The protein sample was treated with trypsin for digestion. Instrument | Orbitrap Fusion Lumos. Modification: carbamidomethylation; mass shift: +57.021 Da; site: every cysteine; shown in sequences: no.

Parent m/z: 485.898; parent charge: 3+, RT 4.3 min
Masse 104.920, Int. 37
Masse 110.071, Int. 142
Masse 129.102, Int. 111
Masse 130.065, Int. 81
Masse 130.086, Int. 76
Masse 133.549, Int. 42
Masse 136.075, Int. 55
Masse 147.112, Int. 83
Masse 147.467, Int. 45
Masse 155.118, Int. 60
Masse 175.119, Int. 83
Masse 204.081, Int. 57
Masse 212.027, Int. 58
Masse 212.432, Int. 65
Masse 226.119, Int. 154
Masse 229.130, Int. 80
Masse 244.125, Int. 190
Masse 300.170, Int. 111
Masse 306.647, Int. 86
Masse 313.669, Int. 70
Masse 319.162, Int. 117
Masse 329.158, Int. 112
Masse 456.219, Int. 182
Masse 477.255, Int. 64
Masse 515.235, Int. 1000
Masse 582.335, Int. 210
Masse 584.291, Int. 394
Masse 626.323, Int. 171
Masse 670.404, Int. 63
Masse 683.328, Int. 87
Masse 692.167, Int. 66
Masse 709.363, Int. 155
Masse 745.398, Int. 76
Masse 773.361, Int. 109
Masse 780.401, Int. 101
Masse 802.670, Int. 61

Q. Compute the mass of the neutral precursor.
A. 1454.672 Da, from (m/z − 1.00728) × 3.

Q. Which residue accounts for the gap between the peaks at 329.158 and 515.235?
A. Between the peaks lies a gap of 186.077, matching tryptophan (W), for which the residue mass is 186.079.

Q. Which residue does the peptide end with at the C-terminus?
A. Lysine (K).

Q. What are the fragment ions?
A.
m/z 147.112: y1 +K
m/z 319.162: y3 +GD
m/z 456.219: y4 +H
m/z 626.323: y6 +GI
m/z 313.669: y6++
m/z 773.361: y7 +M[Oxidation]
m/z 329.158: b3 +RDG
m/z 515.235: b4 +W
m/z 306.647: b5++ +P
m/z 683.328: b6 +A
m/z 129.102: y1-H2O
m/z 130.086: y1-NH3
m/z 244.125: y2-H2O
m/z 709.363: y7-CH4SO
m/z 780.401: y8-CH4SO
m/z 110.071: immonium H

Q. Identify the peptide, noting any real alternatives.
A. RDGWPAM[Oxidation]GIHGDK
Probability correct: 99%
Other possibilities: nothing close

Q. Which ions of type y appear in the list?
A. y1, y3, y4, y6 and y7.